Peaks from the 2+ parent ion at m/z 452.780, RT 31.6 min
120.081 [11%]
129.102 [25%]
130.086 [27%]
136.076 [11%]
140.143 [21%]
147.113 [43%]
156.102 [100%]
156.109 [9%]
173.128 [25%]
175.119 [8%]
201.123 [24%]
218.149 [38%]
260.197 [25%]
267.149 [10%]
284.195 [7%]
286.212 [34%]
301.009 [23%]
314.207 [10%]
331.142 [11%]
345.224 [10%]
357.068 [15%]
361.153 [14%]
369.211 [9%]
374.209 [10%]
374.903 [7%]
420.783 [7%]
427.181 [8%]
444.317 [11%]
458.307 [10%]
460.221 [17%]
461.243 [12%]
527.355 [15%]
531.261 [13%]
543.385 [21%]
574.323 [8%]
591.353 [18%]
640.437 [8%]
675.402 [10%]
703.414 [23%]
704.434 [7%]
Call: K[Lactyl]IM[Oxidation]IIAK - very likely, 90%
Calculated mass: 903.5463 Da
Share of listed intensity explained: 45%
Bond coverage: 6 of 6
Observed mass: 903.545 Da
Stretches of unproven order: none
Assignments:
120.081 [11%] "n/a"
129.102 [25%] "y1-H2O"
130.086 [27%] "y1-NH3"
136.076 [11%] "n/a"
140.143 [21%] "n/a"
147.113 [43%] "y1"
156.102 [100%] "n/a"
156.109 [9%] "n/a"
173.128 [25%] "a1"
175.119 [8%] "n/a"
201.123 [24%] "y2-NH3"
218.149 [38%] "y2"
260.197 [25%] "n/a"
267.149 [10%] "n/a"
284.195 [7%] "n/a"
286.212 [34%] "a2"
301.009 [23%] "n/a"
314.207 [10%] "b2"
331.142 [11%] "n/a"
345.224 [10%] "n/a"
357.068 [15%] "n/a"
361.153 [14%] "n/a"
369.211 [9%] "n/a"
374.209 [10%] "int IM[Oxidation]I"
374.903 [7%] "n/a"
420.783 [7%] "p-CH4SO 2+"
427.181 [8%] "n/a"
444.317 [11%] "y4"
458.307 [10%] "n/a"
460.221 [17%] "n/a"
461.243 [12%] "b3"
527.355 [15%] "y5-CH4SO"
531.261 [13%] "n/a"
543.385 [21%] "n/a"
574.323 [8%] "b4"
591.353 [18%] "y5"
640.437 [8%] "y6-CH4SO"
675.402 [10%] "n/a"
703.414 [23%] "n/a"
704.434 [7%] "y6"

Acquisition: Species sampled: Frankliniella sp. BIOUG14947-G11. Digest: trypsin. Note that the data were acquired on Q Exactive HF with HCD fragmentation.